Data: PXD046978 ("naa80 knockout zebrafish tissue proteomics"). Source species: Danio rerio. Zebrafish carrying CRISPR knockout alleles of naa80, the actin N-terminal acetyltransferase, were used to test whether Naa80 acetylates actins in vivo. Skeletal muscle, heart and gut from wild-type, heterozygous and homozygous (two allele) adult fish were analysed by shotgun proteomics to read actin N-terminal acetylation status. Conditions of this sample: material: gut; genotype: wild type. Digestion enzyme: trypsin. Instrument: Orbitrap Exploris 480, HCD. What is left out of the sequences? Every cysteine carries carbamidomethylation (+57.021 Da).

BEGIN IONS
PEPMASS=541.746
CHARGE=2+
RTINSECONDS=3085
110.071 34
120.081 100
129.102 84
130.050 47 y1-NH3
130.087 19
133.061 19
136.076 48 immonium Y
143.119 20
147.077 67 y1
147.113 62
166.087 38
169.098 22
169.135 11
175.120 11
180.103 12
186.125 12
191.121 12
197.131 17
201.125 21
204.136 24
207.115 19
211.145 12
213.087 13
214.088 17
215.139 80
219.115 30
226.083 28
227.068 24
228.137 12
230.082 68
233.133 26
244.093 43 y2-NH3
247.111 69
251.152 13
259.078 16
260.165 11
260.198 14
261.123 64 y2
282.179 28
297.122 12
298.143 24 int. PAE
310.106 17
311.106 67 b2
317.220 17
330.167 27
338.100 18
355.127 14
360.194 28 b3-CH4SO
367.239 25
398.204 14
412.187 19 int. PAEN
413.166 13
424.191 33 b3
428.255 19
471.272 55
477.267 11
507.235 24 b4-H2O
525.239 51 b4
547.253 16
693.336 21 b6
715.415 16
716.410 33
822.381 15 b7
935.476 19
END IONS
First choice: YM[Oxidation]LTPAENQ, high, 99%
Modified residues: oxidation on M2
Molecular formula: C46H71N11O17S
Share of listed intensity explained: 29%
Bonds covered: 6 of 8
From protein: Acta1 protein (dpp4, B5DDZ4)
Taxon: Danio rerio
Specificity: one end was not made by the enzyme